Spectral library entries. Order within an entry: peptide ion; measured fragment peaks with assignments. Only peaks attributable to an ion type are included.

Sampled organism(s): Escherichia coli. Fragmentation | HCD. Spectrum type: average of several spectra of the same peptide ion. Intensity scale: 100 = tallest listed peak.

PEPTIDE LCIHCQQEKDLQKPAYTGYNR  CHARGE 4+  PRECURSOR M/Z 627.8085
175.120: 14 <y1>, 452.230: 8 <y3>, 471.232: 31 <y8++>, 509.250: 40 <y4>
535.279: 7 <y9++>, 610.298: 57 <y5>, 713.365: 14 <y12++>, 768.399: 16 <y13-H2O++>
768.900: 17 <y13-NH3++>, 773.362: 45 <y6>, 777.409: 12 <y13++>, 844.403: 27 <y7>
941.454: 100 <y8>, 1069.549: 7 <y9>
How sure: almost certain

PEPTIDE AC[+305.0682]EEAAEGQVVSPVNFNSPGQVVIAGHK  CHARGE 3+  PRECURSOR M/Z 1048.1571
283.141: 8 <internal-PGQ>, 311.172: 18 <internal-PVN>, 341.192: 17 <y3>, 398.207: 8 <internal-SPVN>
412.232: 29 <y4>, 458.241: 7 <internal-PVNF>, 503.298: 18 <y10++>, 525.317: 24 <y5>
624.386: 20 <y6>, 734.393: 10 <y14++>, 809.249: 7 <b5>, 823.942: 14 <y16-NH3++>
832.453: 40 <y16++>, 867.460: 13 <y17-NH3++>, 875.967: 29 <y17++>, 880.284: 14 <b6>
908.536: 13 <y9>, 925.500: 8 <y18++>, 1005.588: 100 <y10>, 1009.325: 12 <b7>
1066.357: 8 <b8>, 1067.578: 8 <y21++>, 1092.619: 45 <y11>, 1167.630: 8 <y23++>
1189.646: 8 <y12-NH3>, 1194.408: 20 <b9>, 1206.665: 47 <y12>, 1293.476: 17 <b10>
1353.734: 26 <y13>, 1392.549: 14 <b11>, 1450.757: 8 <y14-NH3>, 1461.575: 9 <b12-H2O>
1467.777: 35 <y14>, 1479.582: 14 <b12>, 1646.880: 11 <y16-NH3>, 1663.901: 40 <y16>
1733.906: 6 <y17-NH3>, 1750.940: 25 <y17>, 1849.997: 8 <y18>
How sure: almost certain

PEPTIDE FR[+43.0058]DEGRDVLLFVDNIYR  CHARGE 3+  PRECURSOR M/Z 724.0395
175.120: 20 <y1>, 321.159: 6 <y2-NH3>, 402.694: 4 <b6++>, 451.694: 6 <b7-NH3++>
460.208: 15 <b7++>, 462.213: 8 <b3>, 565.314: 31 <y4>, 591.257: 5 <b4>
622.825: 5 <b10++>, 680.339: 12 <y5>, 696.357: 4 <b11++>, 718.370: 100 <prec-NH3+++>
779.409: 14 <y6>, 790.441: 12 <y13++>, 794.900: 12 <b13-NH3++>, 803.409: 26 <b13++>
851.919: 4 <b14-NH3++>, 854.957: 12 <y14++>, 860.433: 13 <b14++>, 902.380: 7 <b7-NH3>
903.961: 4 <y15-NH3++>, 908.462: 4 <y7-H2O>, 912.475: 7 <y15++>, 916.973: 6 <b15++>
926.480: 20 <y7>, 998.518: 5 <b16++>, 1001.451: 8 <b8-NH3>, 1039.564: 12 <y8>
1114.534: 8 <b9-NH3>, 1152.652: 5 <y9>, 1227.620: 4 <b10-NH3>, 1251.724: 8 <y10>
1252.712: 5 <y10 M+1>
How sure: almost certain